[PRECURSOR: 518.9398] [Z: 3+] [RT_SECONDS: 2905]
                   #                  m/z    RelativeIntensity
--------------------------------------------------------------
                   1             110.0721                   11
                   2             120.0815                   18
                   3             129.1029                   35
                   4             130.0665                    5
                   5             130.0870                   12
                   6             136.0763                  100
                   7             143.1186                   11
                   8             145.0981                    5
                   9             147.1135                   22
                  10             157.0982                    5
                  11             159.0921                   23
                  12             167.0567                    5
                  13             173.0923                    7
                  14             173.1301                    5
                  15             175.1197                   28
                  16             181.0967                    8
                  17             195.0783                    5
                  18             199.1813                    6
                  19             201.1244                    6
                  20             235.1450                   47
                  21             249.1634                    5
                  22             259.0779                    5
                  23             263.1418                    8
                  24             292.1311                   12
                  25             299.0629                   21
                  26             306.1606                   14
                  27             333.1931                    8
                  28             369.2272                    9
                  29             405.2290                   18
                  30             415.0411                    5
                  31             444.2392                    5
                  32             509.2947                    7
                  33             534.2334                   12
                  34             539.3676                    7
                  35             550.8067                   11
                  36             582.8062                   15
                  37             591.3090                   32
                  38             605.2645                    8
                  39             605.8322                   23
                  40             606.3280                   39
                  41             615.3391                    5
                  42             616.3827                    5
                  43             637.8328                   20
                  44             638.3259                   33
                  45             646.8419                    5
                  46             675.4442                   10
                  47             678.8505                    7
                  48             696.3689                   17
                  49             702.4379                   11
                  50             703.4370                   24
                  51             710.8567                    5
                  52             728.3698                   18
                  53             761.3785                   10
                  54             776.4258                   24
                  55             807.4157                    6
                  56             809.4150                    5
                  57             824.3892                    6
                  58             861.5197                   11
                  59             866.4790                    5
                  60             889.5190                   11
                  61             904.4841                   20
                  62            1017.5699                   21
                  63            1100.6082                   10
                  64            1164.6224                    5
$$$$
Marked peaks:
| m/z | ion |
|---|---|
| 175.1197 | y(1) +R |
| 306.1606 | y(2) +M |
| 405.2290 | y(3) +V |
| 591.3090 | y(4) +W |
| 776.4258 | y(5) +K(+57.02) |
| 904.4841 | y(6) +Q |
| 1017.5699 | y(7) +L |
| 582.8062 | y(8)^2+ +M(+15.99) |
| 646.8419 | y(9)^2+ +Q |
| 728.3698 | y(10)^2+ +Y |
| 263.1418 | b(2) +VY |
| 1100.6082 | y(8)-CH4SO |
| 550.8067 | y(8)-CH4SO^2+ |
| 638.3259 | y(9)-NH3^2+ |
| 696.3689 | y(10)-CH4SO^2+ |
| 235.1450 | a(2) |
| 292.1311 | internal YQ |
| 136.0763 | immonium Y |
| 159.0921 | immonium W |
Peptide call: VYQM(+15.99)LQK(+57.02)WVMR
Conf.: 0.90
Modified residues: oxidation on M4 and carbamidomethylation on K7
Molecular formula: C70H111N19O17S2
Theoretical neutral mass: 1553.7847 Da
Intensity explained: 50%
Backbone bonds with an ion: 10 of 10
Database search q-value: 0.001
Protein match: Receptor-interacting serine/threonine-protein kinase 1 (RIPK1, Q13546)
Location: 628-638
Protein's organism: Homo sapiens
Order taken from the database: none

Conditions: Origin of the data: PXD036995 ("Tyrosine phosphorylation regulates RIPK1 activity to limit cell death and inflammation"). This one is from Homo sapiens. The sample: strain: HEK293T; material: cells; genotype: overexpression of Flag-tagged human RIPK1; treatment: anti-Flag pull-down of Flag-RIPK1; extract: anti-Flag immunoprecipitate, in-gel tryptic digest. For digestion, trypsin was used. Spectra were recorded on Orbitrap Fusion using HCD fragmentation.